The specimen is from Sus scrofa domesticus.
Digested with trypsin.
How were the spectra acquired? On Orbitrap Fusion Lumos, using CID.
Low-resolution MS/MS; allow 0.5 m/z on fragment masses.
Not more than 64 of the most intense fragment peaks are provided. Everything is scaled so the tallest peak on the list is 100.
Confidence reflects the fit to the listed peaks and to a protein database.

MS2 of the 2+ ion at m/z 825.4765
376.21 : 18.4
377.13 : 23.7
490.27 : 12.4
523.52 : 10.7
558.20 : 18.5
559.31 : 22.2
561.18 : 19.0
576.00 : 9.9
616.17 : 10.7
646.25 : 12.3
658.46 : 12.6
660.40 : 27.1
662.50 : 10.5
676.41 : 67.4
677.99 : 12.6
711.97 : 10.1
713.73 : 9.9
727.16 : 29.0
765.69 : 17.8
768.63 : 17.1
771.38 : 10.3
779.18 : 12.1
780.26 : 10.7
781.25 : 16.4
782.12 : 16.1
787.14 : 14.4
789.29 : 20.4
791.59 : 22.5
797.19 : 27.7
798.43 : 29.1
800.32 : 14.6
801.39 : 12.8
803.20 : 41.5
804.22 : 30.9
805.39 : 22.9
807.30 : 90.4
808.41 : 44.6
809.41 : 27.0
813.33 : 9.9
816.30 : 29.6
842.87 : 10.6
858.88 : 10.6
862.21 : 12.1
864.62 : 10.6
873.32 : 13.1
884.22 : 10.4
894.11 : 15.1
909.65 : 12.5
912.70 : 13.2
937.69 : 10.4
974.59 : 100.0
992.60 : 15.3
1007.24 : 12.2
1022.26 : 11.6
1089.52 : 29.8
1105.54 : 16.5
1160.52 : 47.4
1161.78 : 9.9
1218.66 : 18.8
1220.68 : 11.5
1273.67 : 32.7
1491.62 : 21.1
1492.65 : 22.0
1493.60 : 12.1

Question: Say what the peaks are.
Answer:
- 658.46: y6
- 873.32: y8 +SQ
- 974.59: y9 +T
- 1089.52: y10 +D
- 1160.52: y11 +A
- 1273.67: y12 +L
- 377.13: b1 +[TMT6plex]-F
- 490.27: b2 +L
- 561.18: b3 +A
- 676.41: b4 +D
- 864.62: b6 +TS
- 992.60: b7 +Q
- 1105.54: b8 +L
- 1218.66: b9 +I
- 816.30: p-H2O^2

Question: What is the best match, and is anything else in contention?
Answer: [TMT6plex]-FLADTSQLISAVR, probability 0.99

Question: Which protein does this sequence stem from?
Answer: Nesprin-2 (SYNE2, A0A8D1RU35), residues 5712 to 5724; it is shared, with other genes numbering 5.

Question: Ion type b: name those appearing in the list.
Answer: b1, b2, b3, b4, b6, b7, b8 and b9.

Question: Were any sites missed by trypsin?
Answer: Missed cleavages: none.

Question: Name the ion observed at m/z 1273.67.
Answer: The ion observed at m/z 1273.67 is y12. It represents the last 12 residues (LADTSQLISAVR), charge 1+.